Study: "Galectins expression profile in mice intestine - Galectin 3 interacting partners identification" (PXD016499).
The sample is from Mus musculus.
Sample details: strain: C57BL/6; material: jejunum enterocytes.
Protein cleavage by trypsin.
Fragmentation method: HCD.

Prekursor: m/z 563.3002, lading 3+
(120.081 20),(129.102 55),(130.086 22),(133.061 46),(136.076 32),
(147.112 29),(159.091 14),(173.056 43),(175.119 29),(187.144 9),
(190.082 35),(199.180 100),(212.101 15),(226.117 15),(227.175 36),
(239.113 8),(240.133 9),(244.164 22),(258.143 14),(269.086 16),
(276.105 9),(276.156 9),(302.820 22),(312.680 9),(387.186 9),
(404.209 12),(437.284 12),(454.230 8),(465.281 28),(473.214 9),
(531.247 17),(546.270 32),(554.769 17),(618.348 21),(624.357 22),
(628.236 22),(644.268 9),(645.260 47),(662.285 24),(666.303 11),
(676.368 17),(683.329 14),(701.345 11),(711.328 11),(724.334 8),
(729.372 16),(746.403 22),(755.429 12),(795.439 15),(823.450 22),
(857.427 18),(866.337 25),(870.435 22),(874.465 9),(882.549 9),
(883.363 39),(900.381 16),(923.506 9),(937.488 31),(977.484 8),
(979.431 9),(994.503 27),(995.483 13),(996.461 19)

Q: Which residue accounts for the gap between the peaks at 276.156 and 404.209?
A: The step is 128.053; glutamine (Q) has residue mass 128.059 and matches it.

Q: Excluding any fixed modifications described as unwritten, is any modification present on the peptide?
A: No reportable modification.

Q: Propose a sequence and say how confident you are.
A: QKDVETLQQTIQEK (99%)

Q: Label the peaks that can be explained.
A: b2-H2O^2+ 120.081 | y1-H2O 129.102 | y1-NH3 130.086 | y1 147.112 | b2-NH3 240.133 | y2-H2O 258.143 | y2 276.156 | y3-NH3 387.186 | y3 404.209 | b4-NH3 454.230 | y5 618.348 | b6-H2O 683.329 | b6 701.345 | y6-NH3 729.372 | y6 746.403 | y7-NH3 857.427 | y7 874.465

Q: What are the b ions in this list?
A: b6.

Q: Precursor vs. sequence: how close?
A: m/z (calc) = 563.3002; error = 0.0 ppm.

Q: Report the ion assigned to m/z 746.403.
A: The ion y6 accounts for m/z 746.403: the last 6 residues (QTIQEK), charge 1+.